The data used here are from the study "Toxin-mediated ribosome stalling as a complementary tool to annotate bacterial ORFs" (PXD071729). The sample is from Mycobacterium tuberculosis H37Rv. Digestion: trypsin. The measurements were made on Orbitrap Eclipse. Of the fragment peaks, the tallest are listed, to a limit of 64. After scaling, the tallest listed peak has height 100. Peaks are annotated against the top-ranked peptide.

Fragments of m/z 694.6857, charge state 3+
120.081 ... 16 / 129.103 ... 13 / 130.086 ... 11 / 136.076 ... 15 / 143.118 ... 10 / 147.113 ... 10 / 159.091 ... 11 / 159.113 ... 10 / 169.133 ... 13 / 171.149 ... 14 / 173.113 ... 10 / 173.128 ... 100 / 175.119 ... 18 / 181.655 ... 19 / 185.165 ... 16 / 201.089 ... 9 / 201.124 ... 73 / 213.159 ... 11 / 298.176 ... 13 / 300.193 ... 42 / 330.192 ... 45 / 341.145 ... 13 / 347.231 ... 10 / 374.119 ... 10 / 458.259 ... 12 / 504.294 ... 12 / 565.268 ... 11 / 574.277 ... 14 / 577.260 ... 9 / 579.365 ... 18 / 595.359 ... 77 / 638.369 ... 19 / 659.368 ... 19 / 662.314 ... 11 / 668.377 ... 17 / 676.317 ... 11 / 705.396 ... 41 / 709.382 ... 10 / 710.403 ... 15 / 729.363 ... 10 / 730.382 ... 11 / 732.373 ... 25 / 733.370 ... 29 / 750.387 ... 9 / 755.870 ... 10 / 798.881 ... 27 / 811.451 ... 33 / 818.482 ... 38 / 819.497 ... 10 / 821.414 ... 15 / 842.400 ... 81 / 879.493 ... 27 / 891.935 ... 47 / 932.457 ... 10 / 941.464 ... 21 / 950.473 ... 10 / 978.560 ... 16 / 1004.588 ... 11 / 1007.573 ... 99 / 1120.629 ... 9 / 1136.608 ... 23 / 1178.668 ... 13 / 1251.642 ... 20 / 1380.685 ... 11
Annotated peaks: y1-H2O 129.103, y1-NH3 130.086, imm. Y 136.076, y1 147.113, a2 173.128, int. LV-CO 185.165, b2 201.124, int. LV 213.159, int. PVT 298.176, b3 300.193, int. EED 374.119, y8²⁺ 504.294, y4 579.365, y5 710.403, y13²⁺ 798.881, y6 811.451, y14²⁺ 842.400, y15²⁺ 891.935, y16-H2O²⁺ 932.457, y16²⁺ 941.464, y8 1007.573, y9 1136.608, y10 1251.642, y11 1380.685
Putative peptide: SLVVSSEEDEPVTMYLRK
Certainty: very high
PTMs: none; Calculated monoisotopic mass: 2081.0351 Da; Intensity explained: 51%; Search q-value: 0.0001; From protein: DNA-directed RNA polymerase subunit alpha (rpoA, P9WGZ1); Location: 82-99; Precursor neutral mass: 2081.035 Da; Order not shown by the fragments: S1-L2, S6-E7, P11-V12, Y15-R17
Looks chimeric with: QPPQDLAAEQSVLGGMLLSK (3+), giving y3 347.231, y7 705.396, y8 818.482, b8 821.414, y10 1004.588